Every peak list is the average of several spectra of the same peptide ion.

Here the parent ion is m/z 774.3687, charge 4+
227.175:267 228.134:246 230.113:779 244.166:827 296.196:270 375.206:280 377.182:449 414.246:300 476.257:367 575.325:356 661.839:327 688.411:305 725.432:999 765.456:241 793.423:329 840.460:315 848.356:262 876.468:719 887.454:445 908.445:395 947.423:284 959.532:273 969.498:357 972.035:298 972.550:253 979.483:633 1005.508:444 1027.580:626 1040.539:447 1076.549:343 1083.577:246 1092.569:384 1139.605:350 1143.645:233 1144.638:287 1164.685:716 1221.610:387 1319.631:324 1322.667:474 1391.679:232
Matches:
#1 TQFMGPEGVGN(deam)ASLSNIAGDAAEGMLVTMPK	tentative
#2 TQFMGPEGVGNASLSN(deam)IAGDAAEGMLVTMPK	tentative
Protein: Leucine-specific-binding protein (livK, P04816)
Protein's organism: Escherichia coli
Assignments (top candidate): y2 (244.166), b2 (230.113), y8 (876.468), y20-H2O++ (979.483), b3 (377.182), y9 (1005.508), y4 (476.257), y5 (575.325), y10 (1076.549), y13 (1319.631), y6 (688.411), b9 (947.423), y3 (375.206), b8 (848.356)

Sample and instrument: The specimen is from Escherichia coli. Ions fragmented via HCD.